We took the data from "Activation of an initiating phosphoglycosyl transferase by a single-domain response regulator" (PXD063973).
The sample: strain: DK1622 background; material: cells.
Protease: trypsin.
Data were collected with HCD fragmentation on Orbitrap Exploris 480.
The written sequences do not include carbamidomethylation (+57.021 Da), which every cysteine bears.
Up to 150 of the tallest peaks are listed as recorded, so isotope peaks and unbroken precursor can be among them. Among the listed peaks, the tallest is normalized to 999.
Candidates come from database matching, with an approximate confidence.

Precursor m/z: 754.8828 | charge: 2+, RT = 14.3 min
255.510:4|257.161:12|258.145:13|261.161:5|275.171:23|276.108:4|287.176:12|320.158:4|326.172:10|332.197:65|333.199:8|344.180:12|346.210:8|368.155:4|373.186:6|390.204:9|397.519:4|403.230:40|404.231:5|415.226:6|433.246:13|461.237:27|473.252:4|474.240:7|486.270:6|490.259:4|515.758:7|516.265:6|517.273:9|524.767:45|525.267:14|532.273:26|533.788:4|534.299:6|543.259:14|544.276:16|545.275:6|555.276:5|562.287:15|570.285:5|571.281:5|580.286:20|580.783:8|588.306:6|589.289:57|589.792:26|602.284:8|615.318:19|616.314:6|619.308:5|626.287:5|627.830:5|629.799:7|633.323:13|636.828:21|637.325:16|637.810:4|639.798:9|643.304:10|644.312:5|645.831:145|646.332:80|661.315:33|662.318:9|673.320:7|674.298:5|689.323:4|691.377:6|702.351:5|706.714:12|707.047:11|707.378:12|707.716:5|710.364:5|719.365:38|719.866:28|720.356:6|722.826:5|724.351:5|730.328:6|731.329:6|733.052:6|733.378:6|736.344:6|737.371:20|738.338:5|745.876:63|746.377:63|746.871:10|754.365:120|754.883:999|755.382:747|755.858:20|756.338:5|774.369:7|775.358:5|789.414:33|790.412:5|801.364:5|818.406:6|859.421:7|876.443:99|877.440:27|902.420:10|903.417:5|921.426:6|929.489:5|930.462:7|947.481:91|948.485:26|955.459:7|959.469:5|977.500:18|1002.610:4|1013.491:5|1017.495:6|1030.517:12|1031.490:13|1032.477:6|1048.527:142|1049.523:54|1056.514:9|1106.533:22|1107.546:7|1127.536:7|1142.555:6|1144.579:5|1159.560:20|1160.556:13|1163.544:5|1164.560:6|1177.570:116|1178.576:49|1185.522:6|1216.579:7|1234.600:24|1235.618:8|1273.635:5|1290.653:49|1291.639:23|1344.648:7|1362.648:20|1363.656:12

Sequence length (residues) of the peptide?
A total of 14 residues.

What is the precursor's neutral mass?
A neutral mass of 1507.751 Da follows from (m/z − 1.00728) × 2.

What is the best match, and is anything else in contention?
AFLETASKEEGAQK (0.99)

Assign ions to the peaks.
257.161,y2-18
258.145,y2-17
261.161,internal FL
275.171,y2
326.172,internal LET-18
332.197,b3
333.199,b3 isotope
344.180,internal LET
346.210,y3
390.204,internal FLE
403.230,y4
404.231,y4 isotope
433.246,a4
461.237,b4
474.240,y9^2
515.758,y10-18^2
524.767,y10^2
525.267,y10^2 isotope
532.273,y5
544.276,b5-18
545.275,b5-18 isotope
562.287,b5
580.286,y11-18^2
580.783,y11-18^2 isotope
589.289,y11^2
589.792,y11^2 isotope
615.318,b6-18
633.323,b6
636.828,y12-18^2
637.325,y12-18^2 isotope
643.304,y6-18
644.312,y6-18 isotope
645.831,y12^2
646.332,y12^2 isotope
661.315,y6
662.318,y6 isotope
673.320,b13-17^2
702.351,b7-18
710.364,y13-18^2
719.365,y13^2
719.866,y13^2 isotope
720.356,b7
745.876,precursor-18^2
746.377,precursor-17^2
754.883,precursor^2
755.382,precursor^2 isotope
789.414,y7
790.412,y7 isotope
859.421,y8-17
876.443,y8
877.440,y8 isotope
947.481,y9
948.485,y9 isotope
977.500,b9
1030.517,y10-18
1048.527,y10
1049.523,y10 isotope
1106.533,b10
1107.546,b10 isotope
1159.560,y11-18
1160.556,y11-18 isotope
1177.570,y11
1178.576,y11 isotope
1216.579,b12-18
1234.600,b12
1273.635,y12-17
1290.653,y12
1344.648,b13-18
1362.648,b13
1363.656,b13 isotope

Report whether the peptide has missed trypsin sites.
The number of missed sites is 1: after K8.

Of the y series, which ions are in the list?
y2, y3, y4, y5, y6, y7, y8, y9, y10, y11, y12 and y13.